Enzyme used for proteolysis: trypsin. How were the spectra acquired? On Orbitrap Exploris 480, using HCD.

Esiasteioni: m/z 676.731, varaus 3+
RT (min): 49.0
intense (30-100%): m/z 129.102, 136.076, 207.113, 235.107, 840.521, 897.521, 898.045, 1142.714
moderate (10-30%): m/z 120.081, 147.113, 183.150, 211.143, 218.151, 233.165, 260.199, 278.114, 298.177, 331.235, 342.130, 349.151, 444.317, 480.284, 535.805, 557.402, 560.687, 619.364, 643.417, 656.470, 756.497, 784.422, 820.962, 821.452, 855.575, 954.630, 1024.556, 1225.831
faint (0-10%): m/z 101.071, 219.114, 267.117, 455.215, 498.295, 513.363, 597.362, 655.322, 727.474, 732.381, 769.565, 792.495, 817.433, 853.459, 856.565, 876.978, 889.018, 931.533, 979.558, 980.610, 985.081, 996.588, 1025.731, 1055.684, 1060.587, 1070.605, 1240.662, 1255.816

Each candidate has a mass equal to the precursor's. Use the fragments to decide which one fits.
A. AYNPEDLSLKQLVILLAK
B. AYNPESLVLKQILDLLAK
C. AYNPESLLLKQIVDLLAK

A fits best. Matched b and y ions per candidate: 13 for A, 8 for B and 8 for C.

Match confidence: 99%
Fragment assignments: imm Q at 101.071; y1-H2O at 129.102; imm Y at 136.076; y1 at 147.113; a2 at 207.113; y2 at 218.151; b2 at 235.107; YN internal at 278.114; y3 at 331.235; PED internal at 342.130; b3 at 349.151; y4 at 444.317; PEDL internal at 455.215; y9²⁺ at 513.363; y5 at 557.402; y15³⁺ at 560.687; y6 at 656.470; y13²⁺ at 727.474; y7 at 769.565; b14-NH3²⁺ at 784.422; y15²⁺ at 840.521; y16-NH3²⁺ at 889.018; b16-NH3²⁺ at 897.521; y11 at 1225.831